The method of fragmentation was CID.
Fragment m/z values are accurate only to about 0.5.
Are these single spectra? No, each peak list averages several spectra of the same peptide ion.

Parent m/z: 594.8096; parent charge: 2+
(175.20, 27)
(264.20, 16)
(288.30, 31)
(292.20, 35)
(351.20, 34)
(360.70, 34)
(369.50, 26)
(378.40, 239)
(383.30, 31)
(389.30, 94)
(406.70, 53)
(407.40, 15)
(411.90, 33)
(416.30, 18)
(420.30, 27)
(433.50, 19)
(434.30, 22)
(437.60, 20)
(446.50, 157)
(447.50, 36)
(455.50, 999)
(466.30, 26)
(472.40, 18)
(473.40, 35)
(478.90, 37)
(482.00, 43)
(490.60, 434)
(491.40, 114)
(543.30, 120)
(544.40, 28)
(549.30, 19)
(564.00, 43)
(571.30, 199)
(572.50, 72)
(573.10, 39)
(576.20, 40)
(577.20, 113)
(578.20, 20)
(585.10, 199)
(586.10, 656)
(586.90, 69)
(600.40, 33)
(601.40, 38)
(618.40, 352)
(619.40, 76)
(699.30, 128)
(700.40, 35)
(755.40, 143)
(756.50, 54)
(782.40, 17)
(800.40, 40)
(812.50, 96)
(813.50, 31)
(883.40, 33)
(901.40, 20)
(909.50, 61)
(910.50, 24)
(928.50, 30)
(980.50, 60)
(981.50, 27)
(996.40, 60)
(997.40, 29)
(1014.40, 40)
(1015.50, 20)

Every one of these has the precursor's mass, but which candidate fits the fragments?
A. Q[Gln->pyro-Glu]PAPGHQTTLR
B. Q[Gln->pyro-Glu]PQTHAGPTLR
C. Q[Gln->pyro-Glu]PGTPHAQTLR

The peptide is Q[Gln->pyro-Glu]PAPGHQTTLR (A).

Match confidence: almost certain, 99%
Ion assignments: y(1) = 175.20; y(2) = 288.30; y(6) 2+ = 378.40; y(3) = 389.30; b(5)-H2O = 416.30; b(5) = 434.30; y(8)-H2O 2+ = 446.50; y(8) 2+ = 455.50; y(4)-NH3 = 473.40; y(9) 2+ = 490.60; a(6) = 543.30; b(6) = 571.30; p-H2O 2+ = 586.10; y(5)-H2O = 600.40; y(5)-NH3 = 601.40; y(5) = 618.40; y(5) isotope = 619.40; b(7) = 699.30; b(7) isotope = 700.40; y(6) = 755.40; y(6) isotope = 756.50; b(8)-H2O = 782.40; b(8) = 800.40; y(7) = 812.50; y(7) isotope = 813.50; b(9)-H2O = 883.40; b(9) = 901.40; y(8) = 909.50; y(8) isotope = 910.50; y(9) = 980.50; y(9) isotope = 981.50